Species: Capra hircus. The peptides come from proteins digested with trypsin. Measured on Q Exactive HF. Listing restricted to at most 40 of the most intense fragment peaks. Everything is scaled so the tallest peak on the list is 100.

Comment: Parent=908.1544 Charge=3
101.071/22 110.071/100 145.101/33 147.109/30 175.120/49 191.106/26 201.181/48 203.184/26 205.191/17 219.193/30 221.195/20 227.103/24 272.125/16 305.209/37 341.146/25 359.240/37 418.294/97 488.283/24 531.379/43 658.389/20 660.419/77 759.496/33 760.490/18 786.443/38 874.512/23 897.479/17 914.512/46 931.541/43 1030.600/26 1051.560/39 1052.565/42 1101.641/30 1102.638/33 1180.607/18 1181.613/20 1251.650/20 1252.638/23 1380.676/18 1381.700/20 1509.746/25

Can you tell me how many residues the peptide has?
22 residues in total.

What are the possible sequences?
- (+304.21)-LLEVN(+0.98)GVALQEAEHQQAVEALR, 99%

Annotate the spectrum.
110.071 is immonium H; 418.294 is b(1); 660.419 is b(3); 175.120 is y(1); 914.512 is y(8); 531.379 is b(2); 931.541 is b(6); 1052.565 is y(9) 13C; 1051.560 is y(9); 786.443 is y(7); 359.240 is y(3); 759.496 is b(4); 1102.638 is b(8) 13C; 1101.641 is b(8); 1030.600 is b(7); 488.283 is y(4); 874.512 is b(5); 101.071 is immonium Q; 658.389 is y(6); 1181.613 is y(10) 13C; 1251.650 is y(11); 1380.676 is y(12); 1180.607 is y(10); 897.479 is y(8)-NH3; 272.125 is int(VN(+0.98)G)

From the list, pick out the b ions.
b1, b2, b3, b4, b5, b6, b7 and b8.